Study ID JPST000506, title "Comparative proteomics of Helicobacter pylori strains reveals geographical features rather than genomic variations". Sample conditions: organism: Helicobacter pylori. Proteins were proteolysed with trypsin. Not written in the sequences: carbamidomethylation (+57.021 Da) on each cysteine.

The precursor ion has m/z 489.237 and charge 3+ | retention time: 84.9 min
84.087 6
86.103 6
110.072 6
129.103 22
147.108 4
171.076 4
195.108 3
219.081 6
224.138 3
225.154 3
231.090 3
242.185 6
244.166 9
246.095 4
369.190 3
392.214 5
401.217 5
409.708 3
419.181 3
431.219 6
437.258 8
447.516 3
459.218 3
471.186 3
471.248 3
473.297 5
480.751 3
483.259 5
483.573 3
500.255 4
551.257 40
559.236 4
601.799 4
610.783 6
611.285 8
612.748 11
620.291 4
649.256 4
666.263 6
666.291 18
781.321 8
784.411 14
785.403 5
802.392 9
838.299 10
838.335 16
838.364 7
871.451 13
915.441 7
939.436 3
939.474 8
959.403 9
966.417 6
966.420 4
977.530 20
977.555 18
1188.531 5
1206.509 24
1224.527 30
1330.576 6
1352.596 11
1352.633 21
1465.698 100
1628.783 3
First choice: LKEEKGDN[+0.9840]DNFR [confident]
Protein match: Urease subunit beta (ureB, P69996)
Location: 390-401
Observed mass: 1464.689 Da
Order taken from the database: D9-R12
Annotation: [(242.185, "b_2"), (551.257, "y_4"), (612.748, "y_10(2+)"), (649.256, "y_5-NH3"), (666.291, "y_5"), (781.321, "y_6"), (838.335, "y_7"), (915.441, "b_8"), (966.420, "y_8"), (1206.509, "y_10-H2O"), (1224.527, "y_10"), (1352.596, "y_11"), (1465.698, "prec")]